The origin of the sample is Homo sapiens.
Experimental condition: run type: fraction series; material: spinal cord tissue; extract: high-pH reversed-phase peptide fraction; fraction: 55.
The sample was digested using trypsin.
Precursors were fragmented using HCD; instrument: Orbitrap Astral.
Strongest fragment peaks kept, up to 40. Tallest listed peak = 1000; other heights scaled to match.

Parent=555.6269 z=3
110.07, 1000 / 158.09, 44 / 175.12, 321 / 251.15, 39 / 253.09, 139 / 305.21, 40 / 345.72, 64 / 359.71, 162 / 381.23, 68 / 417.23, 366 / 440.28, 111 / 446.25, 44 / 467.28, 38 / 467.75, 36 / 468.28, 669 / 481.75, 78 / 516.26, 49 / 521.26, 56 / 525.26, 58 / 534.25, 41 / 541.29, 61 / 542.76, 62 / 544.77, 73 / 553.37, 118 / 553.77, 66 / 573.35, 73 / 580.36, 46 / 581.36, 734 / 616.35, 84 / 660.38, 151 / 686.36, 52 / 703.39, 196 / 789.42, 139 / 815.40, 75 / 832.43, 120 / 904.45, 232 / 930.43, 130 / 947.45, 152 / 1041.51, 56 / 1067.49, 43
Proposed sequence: (tmtpro)-YLHDESGLNR(cit)R
Confidence in the match: good
Alternatives: (tmtpro)-YLHDESGLN(deam)RR - speculative
Formula: C65[13C]7H114N20[15N]2O23
Precursor mass error: -0.8 ppm
Bonds covered: 9 of 10
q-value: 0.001
Precursor neutral mass: 1663.859 Da
Order not fixed by the main ion series: N9-R10
Assignments for the leading candidate: {"110.07": "Imm-H", "158.09": "y1-NH3", "175.12": "y1", "251.15": "internal-LH", "253.09": "internal-HD", "305.21": "tag ion", "359.71": "b3++", "417.23": "b4++", "440.28": "a1", "446.25": "y3", "468.28": "b1", "481.75": "b5++", "516.26": "b6-H2O++", "525.26": "b6++", "534.25": "y9-NH3++", "542.76": "y9++", "544.77": "b7-H2O++", "553.37": "a2", "553.77": "b7++", "581.36": "b2", "616.35": "y5", "686.36": "y6-NH3", "703.39": "y6", "815.40": "y7-NH3", "832.43": "y7", "930.43": "y8-NH3", "947.45": "y8", "1067.49": "y9-NH3"}